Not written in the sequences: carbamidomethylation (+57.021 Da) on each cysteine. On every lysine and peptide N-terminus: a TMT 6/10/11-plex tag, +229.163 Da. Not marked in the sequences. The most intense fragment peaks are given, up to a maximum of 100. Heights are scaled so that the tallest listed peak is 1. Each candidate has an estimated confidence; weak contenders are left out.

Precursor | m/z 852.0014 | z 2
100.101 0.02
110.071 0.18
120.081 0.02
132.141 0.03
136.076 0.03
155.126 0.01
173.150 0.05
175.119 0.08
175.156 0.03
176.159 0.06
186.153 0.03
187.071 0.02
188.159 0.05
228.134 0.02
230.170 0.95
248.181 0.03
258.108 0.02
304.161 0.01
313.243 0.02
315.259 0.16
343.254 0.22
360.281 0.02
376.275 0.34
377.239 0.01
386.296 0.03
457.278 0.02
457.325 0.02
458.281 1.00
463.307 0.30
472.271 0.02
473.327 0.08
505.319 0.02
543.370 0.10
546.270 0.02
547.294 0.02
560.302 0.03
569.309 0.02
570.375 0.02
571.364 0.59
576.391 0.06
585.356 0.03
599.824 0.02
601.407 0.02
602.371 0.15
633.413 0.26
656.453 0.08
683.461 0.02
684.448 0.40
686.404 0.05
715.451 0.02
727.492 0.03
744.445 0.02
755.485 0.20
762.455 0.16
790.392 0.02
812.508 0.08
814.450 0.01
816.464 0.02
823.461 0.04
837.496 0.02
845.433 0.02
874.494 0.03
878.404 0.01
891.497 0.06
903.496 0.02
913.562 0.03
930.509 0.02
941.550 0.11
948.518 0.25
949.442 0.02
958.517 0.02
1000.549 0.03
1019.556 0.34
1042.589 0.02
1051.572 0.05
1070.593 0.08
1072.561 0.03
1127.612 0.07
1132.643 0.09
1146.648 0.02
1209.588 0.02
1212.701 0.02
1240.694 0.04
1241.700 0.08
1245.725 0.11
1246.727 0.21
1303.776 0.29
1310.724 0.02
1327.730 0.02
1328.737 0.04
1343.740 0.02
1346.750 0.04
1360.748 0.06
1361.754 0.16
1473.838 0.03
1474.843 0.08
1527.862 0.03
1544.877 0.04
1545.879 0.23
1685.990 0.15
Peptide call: LDLIAGEEGLSK [secure, 99%]
Modifications: only the fixed ones | Theoretical neutral mass: 1701.9918 Da | Precursor mass error: -2.1 ppm | Matched intensity: 66% | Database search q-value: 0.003 | Source protein: HPr kinase/phosphorylase (hprK, P60700) | Protein positions: 13-24 | Neutral mass: 1701.988 Da
What each peak is: internal GE (187.07), tag ion (230.17), internal AGE (258.11), a1+ (315.26), b1+ (343.25), y1+ (376.28), b2+ (458.28), y2+ (463.31), a3+ (543.37), b3+ (571.36), y3+ (576.39), y4+ (633.41), a4+ (656.45), b4+ (684.45), a5+ (727.49), y5-H2O+ (744.45), b5+ (755.49), y5+ (762.46), b6+ (812.51), y6+ (891.50), y7-H2O+ (930.51), b7+ (941.55), y7+ (948.52), y8+ (1019.56), b8+ (1070.59), b9+ (1127.61), y9+ (1132.64), a10+ (1212.70), b10+ (1240.69), y10+ (1245.73), b11+ (1327.73), y11+ (1360.75)

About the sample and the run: Species sampled: Staphylococcus aureus. Proteolysis was carried out with trypsin. Note that the instrument was Q Exactive.